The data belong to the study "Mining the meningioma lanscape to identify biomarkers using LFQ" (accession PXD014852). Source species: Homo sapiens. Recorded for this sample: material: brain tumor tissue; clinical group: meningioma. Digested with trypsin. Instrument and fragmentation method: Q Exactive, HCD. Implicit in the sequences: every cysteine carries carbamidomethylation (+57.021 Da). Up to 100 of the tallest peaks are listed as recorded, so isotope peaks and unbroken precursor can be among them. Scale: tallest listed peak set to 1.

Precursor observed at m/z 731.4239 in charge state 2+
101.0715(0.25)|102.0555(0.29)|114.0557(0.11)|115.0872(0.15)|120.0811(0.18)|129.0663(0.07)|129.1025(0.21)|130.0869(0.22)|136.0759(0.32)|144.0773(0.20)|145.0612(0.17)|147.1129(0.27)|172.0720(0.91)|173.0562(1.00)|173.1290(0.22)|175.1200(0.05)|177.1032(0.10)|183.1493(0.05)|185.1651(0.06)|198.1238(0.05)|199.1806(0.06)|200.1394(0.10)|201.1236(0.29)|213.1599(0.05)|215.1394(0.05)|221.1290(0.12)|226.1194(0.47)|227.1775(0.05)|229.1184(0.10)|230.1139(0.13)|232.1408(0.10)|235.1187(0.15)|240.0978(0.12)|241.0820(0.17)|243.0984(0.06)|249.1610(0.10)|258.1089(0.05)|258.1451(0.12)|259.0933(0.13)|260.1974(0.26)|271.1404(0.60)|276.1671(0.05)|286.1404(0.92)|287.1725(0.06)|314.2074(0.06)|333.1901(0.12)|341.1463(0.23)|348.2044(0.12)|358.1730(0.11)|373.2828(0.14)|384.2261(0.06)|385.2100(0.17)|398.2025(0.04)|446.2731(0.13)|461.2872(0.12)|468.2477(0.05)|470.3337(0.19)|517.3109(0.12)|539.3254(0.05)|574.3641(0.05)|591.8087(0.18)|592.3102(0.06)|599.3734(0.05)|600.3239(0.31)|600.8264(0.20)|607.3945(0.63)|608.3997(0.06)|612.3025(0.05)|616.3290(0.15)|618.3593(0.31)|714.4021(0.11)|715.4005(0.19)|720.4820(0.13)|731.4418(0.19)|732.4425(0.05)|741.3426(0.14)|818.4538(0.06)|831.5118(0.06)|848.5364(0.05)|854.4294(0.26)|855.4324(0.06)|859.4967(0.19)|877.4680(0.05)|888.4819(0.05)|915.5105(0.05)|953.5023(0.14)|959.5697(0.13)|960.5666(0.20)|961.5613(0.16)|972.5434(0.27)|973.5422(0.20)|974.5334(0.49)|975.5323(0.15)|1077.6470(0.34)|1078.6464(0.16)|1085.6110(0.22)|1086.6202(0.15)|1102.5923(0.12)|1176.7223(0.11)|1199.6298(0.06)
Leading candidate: [Carbamyl]-ELVTQQLPHLLK - very likely
Theoretical neutral mass: 1460.8351 Da
Mass error: -1.3 ppm
Share of listed intensity explained: 35%
Cleavages seen: 9 of 11
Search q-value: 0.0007
Measured neutral mass: 1460.833 Da
Stretches of unproven order: T4-Q5, P8-H9
Identified fragments: 173.0562: b1; 286.1404: b2; 607.3945: y5; 1077.6470: y9; 102.0555: immonium E; 147.1129: y1; 260.1974: y2; 101.0715: immonium Q; 130.0869: y1-NH3; 129.1025: y1-H2O; 385.2100: b3; 145.0612: a1; 1078.6464: y9 iso1; 373.2828: y3; 959.5697: y8-NH3; 720.4820: y6; 348.2044: internal-LPH; 258.1451: a2; 461.2872: internal-LPHL; 1176.7223: y10; 358.1730: internal-TQQ; 608.3997: y5 iso1; 831.5118: y7-NH3; 314.2074: internal-LVT; 848.5364: y7; 539.3254: y9++; 468.2477: b4-H2O